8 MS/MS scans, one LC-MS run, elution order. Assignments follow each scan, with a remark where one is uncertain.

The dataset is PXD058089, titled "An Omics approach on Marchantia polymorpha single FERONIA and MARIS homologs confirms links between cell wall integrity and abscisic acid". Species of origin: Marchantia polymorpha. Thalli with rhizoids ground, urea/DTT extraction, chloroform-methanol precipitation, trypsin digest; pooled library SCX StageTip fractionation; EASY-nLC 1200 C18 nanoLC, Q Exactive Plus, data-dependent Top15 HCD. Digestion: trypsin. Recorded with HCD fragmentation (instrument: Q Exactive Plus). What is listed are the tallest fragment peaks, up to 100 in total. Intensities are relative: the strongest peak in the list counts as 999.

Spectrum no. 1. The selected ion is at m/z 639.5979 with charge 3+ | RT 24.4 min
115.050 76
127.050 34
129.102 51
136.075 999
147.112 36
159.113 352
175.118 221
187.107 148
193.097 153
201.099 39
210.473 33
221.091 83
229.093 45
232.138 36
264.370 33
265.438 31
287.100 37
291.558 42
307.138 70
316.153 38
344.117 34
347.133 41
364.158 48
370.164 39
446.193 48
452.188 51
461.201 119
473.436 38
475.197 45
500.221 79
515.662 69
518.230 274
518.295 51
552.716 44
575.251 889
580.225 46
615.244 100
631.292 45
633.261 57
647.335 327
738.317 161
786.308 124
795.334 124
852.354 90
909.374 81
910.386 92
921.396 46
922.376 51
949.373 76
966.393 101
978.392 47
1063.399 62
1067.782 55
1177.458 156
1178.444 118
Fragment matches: 175.118 (y1 +R) | 461.201 (y5) | 518.230 (y6 +G) | 575.251 (y7 +G) | 738.317 (y8 +Y) | 795.334 (y9 +G) | 852.354 (y10 +G) | 909.374 (y11 +G) | 966.393 (y12 +G) | 344.117 (b4) | 500.221 (b5 +R) | 615.244 (b6 +N[Deamidated]) | 786.308 (b9 +GGG) | 949.373 (b10 +Y) | 475.197 (b10++) | 1063.399 (b12 +GG) | 1177.458 (b14 +GG) | 446.193 (y11-H2O++) | 580.225 (b14-H2O++) | 115.050 (int GG) | 193.097 (int GY-CO) | 221.091 (int GY) | 229.093 (int GGN) | 287.100 (int N[Deamidated]GGG) | 136.075 (immonium Y)
Peptide call: DGGNRN[Deamidated]GGGYGGGGYGGGGGDR via the M+2 peak - 0.90
Backbone bonds with an ion: 13 of 21

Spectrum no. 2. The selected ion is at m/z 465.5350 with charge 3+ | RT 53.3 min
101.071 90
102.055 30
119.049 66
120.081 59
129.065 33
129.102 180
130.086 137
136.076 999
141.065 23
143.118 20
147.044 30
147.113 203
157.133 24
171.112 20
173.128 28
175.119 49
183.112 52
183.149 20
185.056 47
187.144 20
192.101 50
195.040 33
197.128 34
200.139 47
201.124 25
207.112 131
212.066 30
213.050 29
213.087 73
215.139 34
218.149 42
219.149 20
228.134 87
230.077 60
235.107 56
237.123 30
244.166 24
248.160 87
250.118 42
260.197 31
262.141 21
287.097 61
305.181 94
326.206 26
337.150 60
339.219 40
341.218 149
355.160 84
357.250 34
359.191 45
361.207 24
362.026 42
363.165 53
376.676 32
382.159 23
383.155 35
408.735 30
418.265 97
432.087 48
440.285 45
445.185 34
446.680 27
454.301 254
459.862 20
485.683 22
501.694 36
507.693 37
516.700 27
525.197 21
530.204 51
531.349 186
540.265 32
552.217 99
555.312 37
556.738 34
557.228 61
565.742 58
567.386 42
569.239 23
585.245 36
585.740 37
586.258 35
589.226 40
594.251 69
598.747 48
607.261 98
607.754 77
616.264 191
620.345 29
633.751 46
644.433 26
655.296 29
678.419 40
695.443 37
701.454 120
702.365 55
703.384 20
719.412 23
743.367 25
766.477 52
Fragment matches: 147.113 (y1 +K) | 218.149 (y2 +A) | 565.742 (y9++) | 616.264 (y10++ +T) | 129.102 (y1-H2O) | 130.086 (y1-NH3) | 200.139 (y2-H2O) | 201.124 (y2-NH3) | 556.738 (y9-H2O++) | 557.228 (y9-NH3++) | 607.261 (y10-H2O++) | 607.754 (y10-NH3++) | 237.123 (a2) | 459.862 (p-NH3+++) | 363.165 (int TNF) | 101.071 (immonium Q) | 102.055 (immonium E) | 120.081 (immonium F) | 136.076 (immonium Y)
Peptide call: YTNFNLEEQAK with a calcium ion in place of two protons (+37.947 Da); the site is not settled - 0.30

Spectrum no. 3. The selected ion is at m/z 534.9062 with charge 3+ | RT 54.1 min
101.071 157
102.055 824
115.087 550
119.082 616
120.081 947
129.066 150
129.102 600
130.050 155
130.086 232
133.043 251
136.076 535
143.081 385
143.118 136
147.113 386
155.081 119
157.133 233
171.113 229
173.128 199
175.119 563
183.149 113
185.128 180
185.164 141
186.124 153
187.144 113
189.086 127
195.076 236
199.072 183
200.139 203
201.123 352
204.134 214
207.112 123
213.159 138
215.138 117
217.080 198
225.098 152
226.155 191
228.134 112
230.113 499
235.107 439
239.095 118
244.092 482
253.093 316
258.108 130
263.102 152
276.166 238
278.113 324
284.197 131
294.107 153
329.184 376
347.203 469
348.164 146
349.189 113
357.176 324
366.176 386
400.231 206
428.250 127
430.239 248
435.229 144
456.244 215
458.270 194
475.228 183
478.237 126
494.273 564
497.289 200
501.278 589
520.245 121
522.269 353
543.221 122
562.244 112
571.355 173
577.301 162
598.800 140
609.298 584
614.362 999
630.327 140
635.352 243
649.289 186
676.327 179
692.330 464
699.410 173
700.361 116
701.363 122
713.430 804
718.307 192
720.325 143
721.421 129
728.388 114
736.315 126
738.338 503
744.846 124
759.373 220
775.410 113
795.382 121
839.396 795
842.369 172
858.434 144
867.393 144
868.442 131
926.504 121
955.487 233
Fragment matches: 175.119 (y1 +R) | 276.166 (y2 +T) | 347.203 (y3 +A) | 494.273 (y4 +F) | 609.298 (y5 +D) | 738.338 (y6 +E) | 867.393 (y7 +E) | 253.093 (b2 +N[Deamidated]H) | 366.176 (b3 +L) | 520.245 (b5 +PG) | 649.289 (b6 +E) | 736.315 (b7 +S) | 720.325 (y6-H2O) | 348.164 (b3-H2O) | 718.307 (b7-H2O) | 225.098 (a2) | 102.055 (immonium E) | 120.081 (immonium F)
Peptide call: N[Deamidated]HLPGESEEDFATR - 0.98
Backbone bonds with an ion: 11 of 13

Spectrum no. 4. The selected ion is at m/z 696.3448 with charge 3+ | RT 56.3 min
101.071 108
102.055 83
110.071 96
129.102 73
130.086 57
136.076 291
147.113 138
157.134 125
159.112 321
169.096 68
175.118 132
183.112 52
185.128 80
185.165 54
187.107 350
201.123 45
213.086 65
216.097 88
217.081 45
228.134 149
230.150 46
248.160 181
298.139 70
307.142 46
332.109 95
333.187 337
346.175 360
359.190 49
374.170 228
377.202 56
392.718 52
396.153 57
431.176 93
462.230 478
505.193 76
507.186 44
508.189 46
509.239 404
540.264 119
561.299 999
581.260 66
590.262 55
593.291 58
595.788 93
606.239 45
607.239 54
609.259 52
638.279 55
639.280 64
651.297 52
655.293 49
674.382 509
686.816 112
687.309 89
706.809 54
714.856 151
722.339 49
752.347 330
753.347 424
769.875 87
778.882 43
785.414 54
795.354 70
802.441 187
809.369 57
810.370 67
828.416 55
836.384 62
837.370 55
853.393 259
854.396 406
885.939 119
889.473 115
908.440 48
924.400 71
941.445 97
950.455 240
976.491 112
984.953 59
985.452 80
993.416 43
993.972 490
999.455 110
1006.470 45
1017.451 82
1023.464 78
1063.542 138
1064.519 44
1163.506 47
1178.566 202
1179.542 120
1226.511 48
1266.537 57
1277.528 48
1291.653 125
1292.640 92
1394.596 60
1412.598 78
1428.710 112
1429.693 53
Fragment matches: 175.118 (y1 +R) | 333.187 (y3 +GT) | 462.230 (y4 +E) | 561.299 (y5 +V) | 674.382 (y6 +I) | 802.441 (y7 +Q) | 889.473 (y8 +S) | 976.491 (y9 +S) | 1063.542 (y10 +S) | 1178.566 (y11 +D) | 1291.653 (y12 +L) | 1428.710 (y13 +H) | 714.856 (y13++) | 778.882 (y14++ +Q) | 828.416 (y15++ +V) | 885.939 (y16++ +D) | 950.455 (y17++ +E) | 993.972 (y18++ +S) | 187.107 (b2 +VS) | 431.176 (b4 +ED) | 795.354 (b7 +VQH) | 908.440 (b8 +L) | 1023.464 (b9 +D) | 706.809 (b13++) | 785.414 (y7-NH3) | 392.718 (y7-H2O++) | 769.875 (y14-H2O++) | 941.445 (y17-H2O++) | 984.953 (y18-H2O++) | 985.452 (y18-NH3++) | 169.096 (b2-H2O) | 298.139 (b3-H2O) | 1179.542 (b11-H2O) | 590.262 (b11-H2O++) | 1266.537 (b12-H2O) | 1394.596 (b13-H2O) | 159.112 (a2) | 216.097 (int SQ) | 217.081 (int SE) | 228.134 (int VQ) | 332.109 (int SED) | 101.071 (immonium Q) | 102.055 (immonium E) | 110.071 (immonium H)
Peptide call: VSEDVQHLDSSSQIVEGTR via the M+1 peak - 0.90
Backbone bonds with an ion: 17 of 18
From protein: C2H2-type domain-containing protein (Mp_7g11940, A0AAF6BYL3)
Taxon: Marchantia polymorpha

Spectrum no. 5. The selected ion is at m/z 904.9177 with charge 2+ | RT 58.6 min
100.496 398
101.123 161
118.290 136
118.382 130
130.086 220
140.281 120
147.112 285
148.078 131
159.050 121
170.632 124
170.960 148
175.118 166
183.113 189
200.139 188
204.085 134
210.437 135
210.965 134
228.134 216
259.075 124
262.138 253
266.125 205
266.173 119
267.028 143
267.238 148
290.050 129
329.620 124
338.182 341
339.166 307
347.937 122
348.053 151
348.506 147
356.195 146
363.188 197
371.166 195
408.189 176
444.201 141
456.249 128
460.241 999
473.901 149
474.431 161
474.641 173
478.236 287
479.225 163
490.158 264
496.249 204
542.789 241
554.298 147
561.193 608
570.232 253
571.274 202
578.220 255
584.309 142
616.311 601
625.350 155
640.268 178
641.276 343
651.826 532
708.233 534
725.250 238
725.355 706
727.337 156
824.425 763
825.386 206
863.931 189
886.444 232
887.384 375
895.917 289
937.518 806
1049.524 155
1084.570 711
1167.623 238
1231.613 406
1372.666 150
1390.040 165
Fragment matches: 147.112 (y1 +K) | 262.138 (y2 +D) | 363.188 (y3 +T) | 460.241 (y4 +P) | 725.355 (y6 +HQ) | 824.425 (y7 +V) | 937.518 (y8 +I) | 1084.570 (y9 +F) | 542.789 (y9++) | 1231.613 (y10 +M[Oxidation]) | 616.311 (y10++) | 651.826 (y11++ +A) | 727.337 (y12++ +C[Trioxidation]) | 228.134 (b2 +QV) | 356.195 (b3 +Q) | 578.220 (b5 +C[Trioxidation]A) | 725.250 (b6 +M[Oxidation]) | 130.086 (y1-NH3) | 571.274 (y5-NH3) | 584.309 (y10-CH4SO++) | 338.182 (b3-H2O) | 339.166 (b3-NH3) | 490.158 (b4-NH3) | 561.193 (b5-NH3) | 708.233 (b6-NH3) | 200.139 (a2) | 895.917 (p-H2O++) | 266.125 (int HQ)
Peptide call: QVQC[Trioxidation]AM[Oxidation]FIVHQPTDK - 0.90
Backbone bonds with an ion: 12 of 14
From protein: Ribulose bisphosphate carboxylase small subunit, chloroplastic (RBCS, A0A176WD83)
Taxon: Marchantia polymorpha

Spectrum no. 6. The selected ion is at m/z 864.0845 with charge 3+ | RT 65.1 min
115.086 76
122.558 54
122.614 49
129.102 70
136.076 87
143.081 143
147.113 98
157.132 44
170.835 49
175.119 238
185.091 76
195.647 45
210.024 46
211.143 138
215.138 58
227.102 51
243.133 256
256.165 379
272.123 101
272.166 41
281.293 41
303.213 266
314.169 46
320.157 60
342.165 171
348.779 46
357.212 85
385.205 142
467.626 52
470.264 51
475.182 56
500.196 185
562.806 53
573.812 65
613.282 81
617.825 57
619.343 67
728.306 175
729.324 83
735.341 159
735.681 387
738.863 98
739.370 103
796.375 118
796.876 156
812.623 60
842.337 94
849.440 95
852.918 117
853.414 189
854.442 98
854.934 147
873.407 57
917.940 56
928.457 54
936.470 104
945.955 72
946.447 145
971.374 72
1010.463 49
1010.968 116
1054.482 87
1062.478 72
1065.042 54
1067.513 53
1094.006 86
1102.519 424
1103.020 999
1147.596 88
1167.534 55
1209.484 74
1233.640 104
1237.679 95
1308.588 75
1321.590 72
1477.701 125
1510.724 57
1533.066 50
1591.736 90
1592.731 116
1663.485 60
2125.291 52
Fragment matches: 175.119 (y1 +R) | 303.213 (y2 +K) | 849.440 (y7) | 936.470 (y8 +S) | 573.812 (y10++ +PL) | 1233.640 (y11 +S) | 738.863 (y14++ +GAD) | 1591.736 (y15 +N[Deamidated]) | 796.375 (y15++) | 852.918 (y16++ +I) | 945.955 (y18++ +GE) | 1010.463 (y19++ +E) | 1102.519 (y21++ +PS) | 143.081 (b2 +AA) | 256.165 (b3 +L) | 385.205 (b4 +E) | 1094.006 (y21-NH3++) | 115.086 (a2) | 357.212 (a4) | 314.169 (int ALE) | 500.196 (int PSEGE) | 613.282 (int PSEGEI) | 739.370 (y14++ isotope) | 796.876 (y15++ isotope) | 853.414 (y16++ isotope) | 1010.968 (y19++ isotope) | 1103.020 (y21++ isotope) | 1592.731 (y15 isotope)
Peptide call: AALEPSEGEIN[Deamidated]GADSPLSTTTQDKR via the M+2 peak - 0.90
Backbone bonds with an ion: 14 of 24
From protein: EngC GTPase domain-containing protein (AXG93_702s1230, A0A176W965)
Taxon: Marchantia polymorpha

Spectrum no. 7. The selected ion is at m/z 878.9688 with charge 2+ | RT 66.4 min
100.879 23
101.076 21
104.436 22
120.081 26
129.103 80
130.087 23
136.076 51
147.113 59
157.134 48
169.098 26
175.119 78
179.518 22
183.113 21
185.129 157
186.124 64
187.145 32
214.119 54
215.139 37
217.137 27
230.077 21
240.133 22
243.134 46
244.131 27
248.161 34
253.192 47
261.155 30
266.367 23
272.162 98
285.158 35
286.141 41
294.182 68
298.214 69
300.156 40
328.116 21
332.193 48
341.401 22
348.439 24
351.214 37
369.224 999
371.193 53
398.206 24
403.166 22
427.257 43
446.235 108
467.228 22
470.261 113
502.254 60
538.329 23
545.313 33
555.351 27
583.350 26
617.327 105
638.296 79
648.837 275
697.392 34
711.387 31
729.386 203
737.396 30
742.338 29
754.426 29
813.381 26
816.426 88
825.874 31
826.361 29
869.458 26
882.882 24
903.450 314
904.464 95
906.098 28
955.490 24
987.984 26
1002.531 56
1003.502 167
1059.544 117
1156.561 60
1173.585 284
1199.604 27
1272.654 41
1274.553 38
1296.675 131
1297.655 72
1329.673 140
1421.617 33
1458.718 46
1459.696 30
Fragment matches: 147.113 (y1 +K) | 261.155 (y2 +N) | 332.193 (y3 +A) | 446.235 (y4 +N) | 545.313 (y5 +V) | 729.386 (y7 +PS) | 816.426 (y8 +S) | 903.450 (y9 +S) | 1002.531 (y10 +V) | 1059.544 (y11 +G) | 1173.585 (y12 +N) | 1272.654 (y13 +V) | 1329.673 (y14 +G) | 1458.718 (y15 +E) | 185.129 (b2 +LA) | 298.214 (b3 +I) | 427.257 (b4 +E) | 583.350 (b6 +GV) | 697.392 (b7 +N) | 129.103 (y1-H2O) | 130.087 (y1-NH3) | 244.131 (y2-NH3) | 711.387 (y7-H2O) | 1156.561 (y12-NH3) | 737.396 (b8-NH3) | 157.134 (a2) | 555.351 (a6) | 869.458 (p-H2O++) | 285.158 (int VNA) | 286.141 (int EGV) | 300.156 (int IEG) | 371.193 (int AIEG) | 398.206 (int PSVN)
Peptide call: LAIEGVNGVSSPSVNANK via the M+1 peak - 0.99
Backbone bonds with an ion: 15 of 17
From protein: VPS9 domain-containing protein (AXG93_4875s1520, A0A176WQ45)
Taxon: Marchantia polymorpha

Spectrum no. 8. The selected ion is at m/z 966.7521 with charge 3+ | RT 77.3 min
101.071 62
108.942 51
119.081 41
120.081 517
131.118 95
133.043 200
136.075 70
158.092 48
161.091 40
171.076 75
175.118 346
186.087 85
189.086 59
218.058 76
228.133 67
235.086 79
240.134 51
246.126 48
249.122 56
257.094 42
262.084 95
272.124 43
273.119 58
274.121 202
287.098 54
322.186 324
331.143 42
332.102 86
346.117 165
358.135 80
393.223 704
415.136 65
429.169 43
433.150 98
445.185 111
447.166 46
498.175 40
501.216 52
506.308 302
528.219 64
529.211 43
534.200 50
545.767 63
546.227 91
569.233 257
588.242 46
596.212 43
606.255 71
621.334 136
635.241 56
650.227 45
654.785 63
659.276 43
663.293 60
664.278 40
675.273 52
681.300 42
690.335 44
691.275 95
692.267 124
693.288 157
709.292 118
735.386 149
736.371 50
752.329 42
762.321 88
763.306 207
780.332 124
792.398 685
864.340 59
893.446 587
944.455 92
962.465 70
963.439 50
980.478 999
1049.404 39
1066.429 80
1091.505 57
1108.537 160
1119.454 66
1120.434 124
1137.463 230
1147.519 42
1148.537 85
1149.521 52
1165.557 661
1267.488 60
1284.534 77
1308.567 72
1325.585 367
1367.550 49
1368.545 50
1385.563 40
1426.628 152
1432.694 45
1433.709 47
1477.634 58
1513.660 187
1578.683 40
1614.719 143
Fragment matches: 175.118 (y1 +R) | 322.186 (y2 +F) | 393.223 (y3 +A) | 506.308 (y4 +I) | 621.334 (y5 +D) | 792.398 (y7 +GN) | 893.446 (y8 +T) | 980.478 (y9 +S) | 1108.537 (y10 +Q) | 1165.557 (y11 +G) | 1325.585 (y12 +C[Carbamidomethyl]) | 663.293 (y12++) | 1426.628 (y13 +T) | 1513.660 (y14 +S) | 1614.719 (y15 +T) | 274.121 (b2 +LC[Carbamidomethyl]) | 331.143 (b3 +G) | 445.185 (b4 +N) | 546.227 (b5 +T) | 709.292 (b6 +Y) | 780.332 (b7 +A) | 1066.429 (b10 +N[Deamidated]GN) | 1137.463 (b11 +A) | 1284.534 (b12 +F) | 1385.563 (b13 +T) | 158.092 (y1-NH3) | 962.465 (y9-H2O) | 1091.505 (y10-NH3) | 545.767 (y10-H2O++) | 1148.537 (y11-NH3) | 1308.567 (y12-NH3) | 654.785 (y12-NH3++) | 528.219 (b5-H2O) | 529.211 (b5-NH3) | 692.267 (b6-NH3) | 762.321 (b7-H2O) | 763.306 (b7-NH3) | 1049.404 (b10-NH3) | 1119.454 (b11-H2O) | 1120.434 (b11-NH3) | 1368.545 (b13-NH3) | 246.126 (a2) | 681.300 (a6) | 161.091 (int TS-CO) | 171.076 (int TS-H2O) | 186.087 (int NA) | 189.086 (int TS) | 218.058 (int C[Carbamidomethyl]G) | 249.122 (int FT) | 262.084 (int TC[Carbamidomethyl]) | 273.119 (int GNT) | 287.098 (int N[Deamidated]GN) | 332.102 (int C[Carbamidomethyl]GN) | 346.117 (int C[Carbamidomethyl]GQ) | 358.135 (int AN[Deamidated]GN) | 433.150 (int C[Carbamidomethyl]GNT) | 447.166 (int TC[Carbamidomethyl]GQ) | 101.071 (immonium Q) | 120.081 (immonium F) | 133.043 (immonium C(cam)) | 136.075 (immonium Y)
Peptide call: LC[Carbamidomethyl]GNTYAN[Deamidated]GNAFTSTC[Carbamidomethyl]GQSTGNDIAFR - 0.85; LC[Carbamidomethyl]GNTYANGN[Deamidated]AFTSTC[Carbamidomethyl]GQSTGNDIAFR - 0.10
The fragments leave the site open.
Backbone bonds with an ion: 22 of 26
From protein: Myb/SANT-like DNA-binding domain-containing protein (AXG93_2035s1550, A0A176VR32)
Taxon: Marchantia polymorpha